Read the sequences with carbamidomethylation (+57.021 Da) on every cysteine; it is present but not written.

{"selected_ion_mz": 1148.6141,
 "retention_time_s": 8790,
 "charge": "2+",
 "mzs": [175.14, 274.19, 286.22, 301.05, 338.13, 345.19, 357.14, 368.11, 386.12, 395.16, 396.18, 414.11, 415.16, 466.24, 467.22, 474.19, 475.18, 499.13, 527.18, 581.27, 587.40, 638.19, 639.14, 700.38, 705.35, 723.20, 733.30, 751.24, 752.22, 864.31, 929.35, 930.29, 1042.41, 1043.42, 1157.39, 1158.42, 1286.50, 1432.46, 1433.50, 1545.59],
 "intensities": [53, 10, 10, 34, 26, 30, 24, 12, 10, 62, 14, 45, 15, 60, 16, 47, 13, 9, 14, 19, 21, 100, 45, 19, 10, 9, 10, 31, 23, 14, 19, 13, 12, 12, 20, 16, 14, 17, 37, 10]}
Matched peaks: b7 (638.19), b4 (395.16), b5 (466.24), y1 (175.14), y4 (474.19), b7 iso1 (639.14), b8 (751.24), y3 (345.19), b3 (338.13), y5 (587.40), y10 (1157.39), y6 (700.38), y8 (929.35), b6 (581.27), y12 (1432.46), y10 iso1 (1158.42), b5 iso1 (467.22), b4 iso1 (396.18), b9 (864.31), y8 iso1 (930.29), y4 iso1 (475.18), y9 (1042.41), b8-H2O (733.30), y13 (1545.59), y2 (274.19), a8 (723.20)
Proposed peptide: [Gln->pyro-Glu]-QIIGADGLIFQDLNDLIEAVR
Probability: 99%
Mods: cyclisation to pyroglutamate on the N-terminus; Theoretical neutral mass: 2295.2111 Da; Matched intensity: 72%; Cleavages seen: 16 of 20; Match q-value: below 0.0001; Stretches of unproven order: Q1-I3, F10-Q11, N14-D15

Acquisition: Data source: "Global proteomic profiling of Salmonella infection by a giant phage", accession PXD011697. Sample from Salmonella phage SPN3US. Sample conditions: material: cells; medium: M9CA medium with glucose. Protein digestion was performed with trypsin. The instrument was Orbitrap Fusion Lumos. Fragment tolerance: 0.5 m/z.